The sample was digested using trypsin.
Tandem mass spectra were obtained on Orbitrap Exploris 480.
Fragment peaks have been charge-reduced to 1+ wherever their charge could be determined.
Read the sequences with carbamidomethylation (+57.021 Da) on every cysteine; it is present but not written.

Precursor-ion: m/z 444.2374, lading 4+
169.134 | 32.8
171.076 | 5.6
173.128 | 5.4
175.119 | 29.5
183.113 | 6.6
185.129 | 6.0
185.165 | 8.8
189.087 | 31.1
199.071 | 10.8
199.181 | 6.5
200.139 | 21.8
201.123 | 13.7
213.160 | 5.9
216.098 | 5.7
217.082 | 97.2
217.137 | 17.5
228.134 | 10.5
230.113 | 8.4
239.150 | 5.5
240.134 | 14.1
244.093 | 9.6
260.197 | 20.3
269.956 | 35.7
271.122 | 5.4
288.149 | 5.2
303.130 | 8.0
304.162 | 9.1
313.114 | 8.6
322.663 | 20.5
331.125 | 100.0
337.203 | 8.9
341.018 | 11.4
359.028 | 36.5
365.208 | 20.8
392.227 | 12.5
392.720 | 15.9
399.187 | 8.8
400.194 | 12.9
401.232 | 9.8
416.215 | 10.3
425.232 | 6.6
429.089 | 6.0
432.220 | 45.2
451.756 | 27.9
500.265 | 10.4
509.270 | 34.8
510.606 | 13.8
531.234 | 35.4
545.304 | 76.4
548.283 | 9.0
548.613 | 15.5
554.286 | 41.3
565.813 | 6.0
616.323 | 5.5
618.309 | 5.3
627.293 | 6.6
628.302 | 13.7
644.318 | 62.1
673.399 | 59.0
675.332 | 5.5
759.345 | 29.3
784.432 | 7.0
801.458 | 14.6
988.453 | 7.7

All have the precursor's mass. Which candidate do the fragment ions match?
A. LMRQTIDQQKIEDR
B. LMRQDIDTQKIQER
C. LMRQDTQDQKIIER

Chosen: B (LMRQDIDTQKIQER). Matched b and y ions by option: 5 for A, 15 for B and 10 for C.

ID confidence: 99%
Labelled peaks: 175.12 is y1, 189.09 is int. DT-CO, 199.07 is int. DT-H2O, 216.10 is int. QD-CO, 217.08 is int. DT, 217.14 is a2, 230.11 is int. TQ, 244.09 is int. QD, 288.15 is int. MR, 304.16 is y2, 322.66 is b5++, 337.20 is y5++, 392.23 is y6-H2O++, 392.72 is y6-NH3++, 400.19 is int. RQD, 401.23 is b3, 432.22 is y3, 451.76 is y7++, 500.27 is y8-H2O++, 509.27 is y8++, 510.61 is y12+++, 531.23 is int. MRQD, 545.30 is y4, 554.29 is y13+++, 565.81 is y9++, 616.32 is a5, 627.29 is b5-NH3, 644.32 is b5, 673.40 is y5, 784.43 is y6-NH3, 801.46 is y6